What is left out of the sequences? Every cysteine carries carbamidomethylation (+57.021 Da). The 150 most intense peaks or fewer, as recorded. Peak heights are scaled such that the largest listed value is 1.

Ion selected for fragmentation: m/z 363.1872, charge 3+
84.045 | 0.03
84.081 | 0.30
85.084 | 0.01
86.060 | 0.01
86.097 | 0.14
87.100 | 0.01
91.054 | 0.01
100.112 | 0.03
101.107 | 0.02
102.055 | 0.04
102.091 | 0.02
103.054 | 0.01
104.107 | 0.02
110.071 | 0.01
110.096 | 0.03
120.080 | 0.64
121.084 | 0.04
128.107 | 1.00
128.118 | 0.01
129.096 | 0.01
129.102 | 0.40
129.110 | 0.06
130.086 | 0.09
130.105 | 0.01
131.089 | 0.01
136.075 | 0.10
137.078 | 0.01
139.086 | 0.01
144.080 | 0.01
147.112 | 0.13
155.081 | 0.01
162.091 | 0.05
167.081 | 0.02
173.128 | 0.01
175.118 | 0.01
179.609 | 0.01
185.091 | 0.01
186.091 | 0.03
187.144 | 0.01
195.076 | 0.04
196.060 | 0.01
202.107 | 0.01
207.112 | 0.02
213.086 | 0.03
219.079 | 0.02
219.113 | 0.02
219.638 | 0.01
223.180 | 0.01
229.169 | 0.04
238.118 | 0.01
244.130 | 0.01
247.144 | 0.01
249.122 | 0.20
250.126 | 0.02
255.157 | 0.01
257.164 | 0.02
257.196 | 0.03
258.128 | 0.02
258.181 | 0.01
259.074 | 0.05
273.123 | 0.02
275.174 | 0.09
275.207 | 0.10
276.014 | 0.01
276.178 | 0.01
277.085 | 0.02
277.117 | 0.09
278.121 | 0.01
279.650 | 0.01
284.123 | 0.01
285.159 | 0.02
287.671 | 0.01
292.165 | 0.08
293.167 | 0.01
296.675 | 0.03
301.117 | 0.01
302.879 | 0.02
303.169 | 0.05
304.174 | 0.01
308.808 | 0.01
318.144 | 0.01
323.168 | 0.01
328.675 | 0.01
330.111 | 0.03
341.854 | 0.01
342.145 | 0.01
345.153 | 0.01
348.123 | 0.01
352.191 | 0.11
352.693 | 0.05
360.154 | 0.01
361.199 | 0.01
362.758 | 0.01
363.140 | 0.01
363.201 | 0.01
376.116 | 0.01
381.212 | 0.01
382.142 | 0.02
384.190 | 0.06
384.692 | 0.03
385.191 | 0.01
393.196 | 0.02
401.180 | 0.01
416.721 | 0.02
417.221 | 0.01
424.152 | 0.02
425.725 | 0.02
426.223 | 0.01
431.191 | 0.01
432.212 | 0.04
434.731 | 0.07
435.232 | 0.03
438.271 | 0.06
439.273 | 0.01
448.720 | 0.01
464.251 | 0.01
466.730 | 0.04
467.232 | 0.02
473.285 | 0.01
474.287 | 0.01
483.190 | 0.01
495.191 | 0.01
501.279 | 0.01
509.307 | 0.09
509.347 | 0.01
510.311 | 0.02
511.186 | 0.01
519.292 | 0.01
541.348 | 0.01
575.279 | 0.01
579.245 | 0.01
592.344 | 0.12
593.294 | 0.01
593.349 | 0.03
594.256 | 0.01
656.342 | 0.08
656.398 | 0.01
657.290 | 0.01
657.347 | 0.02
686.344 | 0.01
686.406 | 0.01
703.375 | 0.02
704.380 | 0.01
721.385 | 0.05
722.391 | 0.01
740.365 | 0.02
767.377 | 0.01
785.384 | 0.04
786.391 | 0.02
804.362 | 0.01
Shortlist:
* (+42.01)-LFEM(+15.99)AYKK [high, 85%]
Modifications: acetylation on the N-terminus and oxidation on M4; Elemental formula: C51H78N10O14S; Share of listed intensity explained: 79%; Bonds covered: 7 of 7; From protein: Stress-70 protein, mitochondrial (Hspa9, P38647); Residues: 647-654; Protein's organism: Mus musculus; Measured neutral mass: 1086.540 Da; Order not fixed by the main ion series: none
Annotated peaks: 84.045 imm. E-H2O, 84.081 imm. K-NH3, 85.084 imm. K-NH3 M+1, 86.097 imm. L/I, 87.100 imm. L/I M+1, 101.107 imm. K, 102.055 imm. E, 120.080 imm. F, 121.084 imm. F M+1, 128.107 a1, 129.102 y1-H2O, 130.086 y1-NH3, 130.105 y1-H2O M+1, 131.089 y1-NH3 M+1, 136.075 imm. Y, 137.078 imm. Y M+1, 147.112 y1, 219.079 int M(+15.99)A, 219.638 y3++, 249.122 int FE-CO, 250.126 int FE-CO M+1, 255.157 y4++, 257.196 y2-H2O, 258.181 y2-NH3, 259.074 int EM(+15.99)-H2O, 275.174 a2, 275.207 y2, 276.178 a2 M+1, 277.085 int EM(+15.99), 277.117 int FE, 278.121 int FE M+1, 285.159 b2-H2O, 292.165 int YK, 293.167 int YK M+1, 296.675 y5-CH4SO++, 303.169 b2, 304.174 b2 M+1, 328.675 y5++, 330.111 int EM(+15.99)A-H2O, 341.854 precursor-CH4SO+++, 348.123 int EM(+15.99)A, 361.199 y6-CH4SO++, 363.201 int AYK, 382.142 int M(+15.99)AY, 384.190 y6-H2O++, 384.692 y6-H2O++ M+1, 385.191 y6-H2O++ M+2, 393.196 y6++, 424.152 int FEM(+15.99), 432.212 b3, 434.731 y7-CH4SO++, 435.232 y7-CH4SO++ M+1, 438.271 y3, 439.273 y3 M+1, 466.730 y7++, 467.232 y7++ M+1, 495.191 int FEM(+15.99)A, 509.307 y4, 510.311 y4 M+1, 511.186 int EM(+15.99)AY, 579.245 b4, 592.344 y5-CH4SO, 593.349 y5-CH4SO M+1, 656.342 y5, 657.347 y5 M+1, 721.385 y6-CH4SO, 722.391 y6-CH4SO M+1, 767.377 y6-H2O, 785.384 y6, 786.391 y6 M+1

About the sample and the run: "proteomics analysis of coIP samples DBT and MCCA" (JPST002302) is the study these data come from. In terms of species, the sample is from Mus musculus. Proteins were subjected to digestion with trypsin. MS2 spectra: HCD, acquired on Q Exactive.